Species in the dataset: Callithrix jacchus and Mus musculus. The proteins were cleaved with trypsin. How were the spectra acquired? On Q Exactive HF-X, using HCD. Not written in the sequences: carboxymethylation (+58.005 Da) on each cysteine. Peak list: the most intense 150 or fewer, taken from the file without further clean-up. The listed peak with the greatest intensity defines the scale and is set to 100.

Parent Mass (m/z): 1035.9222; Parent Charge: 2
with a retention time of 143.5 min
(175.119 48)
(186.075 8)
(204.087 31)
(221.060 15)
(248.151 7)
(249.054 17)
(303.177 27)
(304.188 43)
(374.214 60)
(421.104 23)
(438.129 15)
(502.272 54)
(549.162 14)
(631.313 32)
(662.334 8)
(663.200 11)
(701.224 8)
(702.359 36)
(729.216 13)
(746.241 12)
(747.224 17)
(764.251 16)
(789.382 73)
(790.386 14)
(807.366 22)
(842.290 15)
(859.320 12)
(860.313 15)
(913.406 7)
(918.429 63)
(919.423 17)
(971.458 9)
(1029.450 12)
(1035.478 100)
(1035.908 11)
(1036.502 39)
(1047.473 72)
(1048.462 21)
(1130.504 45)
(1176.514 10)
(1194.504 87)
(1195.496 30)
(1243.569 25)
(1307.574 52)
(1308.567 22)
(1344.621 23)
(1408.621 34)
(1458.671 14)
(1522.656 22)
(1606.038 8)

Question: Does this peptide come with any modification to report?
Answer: Yes, the peptide is modified: oxidation on M9.

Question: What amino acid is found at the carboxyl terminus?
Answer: It is arginine (R).

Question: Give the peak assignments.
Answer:
175.12 y1
303.18 y2
374.21 y3
502.27 y4
631.31 y5
702.36 y6
789.38 y7
918.43 y8
1047.47 y9
1194.50 y10
1307.57 y11
1408.62 y12
1522.66 y13
249.05 b2
421.10 b4
549.16 b5
663.20 b6
764.25 b7
1029.45 y9-H2O
1130.50 y10-CH4SO
1458.67 y13-CH4SO
746.24 b7-H2O
747.22 b7-NH3
859.32 b8-H2O
860.31 b8-NH3
221.06 a2
790.39 y7 13C
1308.57 y11 13C

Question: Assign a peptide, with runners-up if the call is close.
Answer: SCGDQNTLM(+15.99)EESAEQAQR
Reliability: 99%

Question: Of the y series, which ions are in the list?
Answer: y1, y2, y3, y4, y5, y6, y7, y8, y9, y10, y11, y12 and y13.

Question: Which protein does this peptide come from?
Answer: Dynamin-1 (Dnm1, P39053, Mus musculus), residues 707 to 724; number of other genes with the same peptide: 1.

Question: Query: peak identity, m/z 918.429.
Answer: m/z 918.429: y8, the last 8 residues (ESAEQAQR), charge 1+.